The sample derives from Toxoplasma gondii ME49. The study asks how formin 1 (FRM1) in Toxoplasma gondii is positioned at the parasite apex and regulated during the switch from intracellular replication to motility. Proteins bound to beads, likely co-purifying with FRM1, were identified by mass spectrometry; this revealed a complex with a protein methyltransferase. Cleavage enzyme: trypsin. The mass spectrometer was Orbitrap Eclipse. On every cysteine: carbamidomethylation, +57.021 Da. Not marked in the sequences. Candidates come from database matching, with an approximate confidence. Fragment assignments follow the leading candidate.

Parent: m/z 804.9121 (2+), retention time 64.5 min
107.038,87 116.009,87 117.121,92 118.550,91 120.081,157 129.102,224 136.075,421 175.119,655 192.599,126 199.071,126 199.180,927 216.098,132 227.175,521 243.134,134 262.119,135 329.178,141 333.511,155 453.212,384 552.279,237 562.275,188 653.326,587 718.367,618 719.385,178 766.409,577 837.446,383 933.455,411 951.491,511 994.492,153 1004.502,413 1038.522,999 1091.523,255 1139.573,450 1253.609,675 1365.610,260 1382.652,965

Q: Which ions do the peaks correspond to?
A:
- Y immonium, 136.075
- y1, 175.119
- a2, 199.180
- internal NT, 216.098
- b2, 227.175
- internal LE, 243.134
- y3, 453.212
- y4, 552.279
- y5, 653.326
- y6, 766.409
- y7, 837.446
- y8, 951.491
- y9, 1038.522
- y10, 1139.573
- y11, 1253.609
- y12, 1382.652

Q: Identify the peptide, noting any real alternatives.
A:
1. LLENTSNALTVYDR	99%

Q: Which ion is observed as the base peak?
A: m/z 1038.522 is assigned as y9, that is, the last 9 residues (SNALTVYDR), charge 1+.

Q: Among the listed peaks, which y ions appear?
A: y1, y3, y4, y5, y6, y7, y8, y9, y10, y11 and y12.

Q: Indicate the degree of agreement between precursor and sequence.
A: The mass error is -3.6 ppm, as the calculated m/z is 804.9150.

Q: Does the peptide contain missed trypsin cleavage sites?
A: Missed cleavages: none.